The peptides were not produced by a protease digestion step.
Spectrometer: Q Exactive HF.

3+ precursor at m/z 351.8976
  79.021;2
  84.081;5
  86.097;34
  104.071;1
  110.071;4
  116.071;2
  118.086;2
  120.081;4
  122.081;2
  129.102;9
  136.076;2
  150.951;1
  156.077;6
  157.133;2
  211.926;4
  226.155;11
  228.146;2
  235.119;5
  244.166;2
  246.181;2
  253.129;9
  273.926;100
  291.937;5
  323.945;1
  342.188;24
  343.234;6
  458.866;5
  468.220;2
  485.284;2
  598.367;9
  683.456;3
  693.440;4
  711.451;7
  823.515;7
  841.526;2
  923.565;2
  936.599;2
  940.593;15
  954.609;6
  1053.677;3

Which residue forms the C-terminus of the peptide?
V = valine.

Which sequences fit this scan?
  IAREKLPKV, firm, 99%

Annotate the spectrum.
84.081 Imm-K-NH3, 86.097 Imm-L/I, 118.086 y1, 157.133 a2, 246.181 y2, 343.234 y3, 485.284 internal AREK, 598.367 b5, 683.456 a6, 693.440 b6-H2O, 711.451 b6, 923.565 y8-NH3, 936.599 b8, 940.593 y8, 1053.677 prec

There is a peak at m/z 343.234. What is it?
m/z 343.234 is y3: the last 3 residues (PKV), charge 1+.

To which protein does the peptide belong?
TRAF family member-associated NF-kappa-B activator (TANK, Q92844, Homo sapiens), residues 102 to 110.

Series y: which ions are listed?
y1, y2, y3 and y8.

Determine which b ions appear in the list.
b5, b6 and b8.